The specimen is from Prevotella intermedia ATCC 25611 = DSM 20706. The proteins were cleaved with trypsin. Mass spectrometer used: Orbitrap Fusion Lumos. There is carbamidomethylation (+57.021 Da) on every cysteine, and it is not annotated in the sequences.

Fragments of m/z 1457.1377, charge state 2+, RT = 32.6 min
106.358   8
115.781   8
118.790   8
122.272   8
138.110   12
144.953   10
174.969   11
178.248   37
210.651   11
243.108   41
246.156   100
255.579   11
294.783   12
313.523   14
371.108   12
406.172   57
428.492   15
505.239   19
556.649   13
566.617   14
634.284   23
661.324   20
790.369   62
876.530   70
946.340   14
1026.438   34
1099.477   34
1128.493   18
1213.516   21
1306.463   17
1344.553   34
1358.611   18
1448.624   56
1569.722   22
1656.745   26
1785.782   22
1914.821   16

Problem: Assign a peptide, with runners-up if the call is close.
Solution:
* NQYVEIDHEEGAAIMNGHDEQATDAR 99%

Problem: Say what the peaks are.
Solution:
- y2, 246.156
- y7, 790.369
- b3, 406.172
- precursor-NH3++, 1448.624
- b2, 243.108
- y12, 1344.553
- y10, 1099.477
- y19++, 1026.438
- y16, 1656.745
- b5, 634.284
- b14, 1569.722
- y17, 1785.782
- y11, 1213.516
- y6, 661.324
- b4, 505.239
- b9, 1128.493
- y18, 1914.821

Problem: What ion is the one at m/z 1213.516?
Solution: Peak m/z 1213.516 -> y11: the last 11 residues (NGHDEQATDAR), charge 1+.

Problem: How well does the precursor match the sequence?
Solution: The m/z should be 1457.1388 in theory, so the error is -0.8 ppm.

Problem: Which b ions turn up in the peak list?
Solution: b2, b3, b4, b5, b9 and b14.